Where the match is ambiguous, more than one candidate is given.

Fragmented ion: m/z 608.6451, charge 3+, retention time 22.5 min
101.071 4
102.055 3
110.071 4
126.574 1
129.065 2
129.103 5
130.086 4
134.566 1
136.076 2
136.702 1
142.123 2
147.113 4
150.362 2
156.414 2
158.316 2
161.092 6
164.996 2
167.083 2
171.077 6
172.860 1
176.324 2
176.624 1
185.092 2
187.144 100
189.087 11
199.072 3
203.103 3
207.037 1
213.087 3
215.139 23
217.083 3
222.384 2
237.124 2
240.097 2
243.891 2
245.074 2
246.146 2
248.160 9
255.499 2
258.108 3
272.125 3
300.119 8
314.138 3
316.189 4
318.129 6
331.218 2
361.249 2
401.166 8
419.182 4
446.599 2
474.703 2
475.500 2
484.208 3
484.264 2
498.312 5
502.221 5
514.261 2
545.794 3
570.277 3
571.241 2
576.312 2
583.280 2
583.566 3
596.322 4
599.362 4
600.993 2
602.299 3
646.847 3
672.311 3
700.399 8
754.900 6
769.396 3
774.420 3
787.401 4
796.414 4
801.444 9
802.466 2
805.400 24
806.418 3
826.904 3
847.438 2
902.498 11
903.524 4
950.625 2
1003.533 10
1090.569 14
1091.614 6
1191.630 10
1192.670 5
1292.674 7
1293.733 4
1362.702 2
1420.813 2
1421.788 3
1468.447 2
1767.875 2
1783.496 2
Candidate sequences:
  TITSETTSTTTTTHITK, secure
Mods: none | Chemical formula: C75H130N20O32 | Explained intensity: 66% | Bonds covered: 14 of 16 | Protein: Band 4.1-like protein 3 (EPB41L3, Q9Y2J2) | Residues: 1008-1024 | Protein's organism: Homo sapiens | Measured neutral mass: 1822.913 Da
Fragment assignments: 102.055 (imm(E)) | 110.071 (imm(H)) | 129.103 (y1-H2O) | 130.086 (y1-NH3) | 147.113 (y1) | 161.092 (internal TS-CO) | 171.077 (internal TS-H2O) | 185.092 (internal TT-H2O) | 187.144 (a2) | 189.087 (internal TS) | 199.072 (internal SE-H2O) | 203.103 (internal TT) | 215.139 (b2) | 217.083 (internal SE) | 248.160 (y2) | 300.119 (internal TSE-H2O) | 316.189 (b3) | 318.129 (internal TSE) | 361.249 (y3) | 498.312 (y4) | 545.794 (y10 2+) | 596.322 (y11 2+) | 599.362 (y5) | 646.847 (y12 2+) | 700.399 (y6) | 801.444 (y7) | 805.400 (y15 2+) | 902.498 (y8) | 1003.533 (y9) | 1090.569 (y10) | 1191.630 (y11) | 1292.674 (y12)

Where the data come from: Source organism: Homo sapiens. Method used for fragmentation: HCD.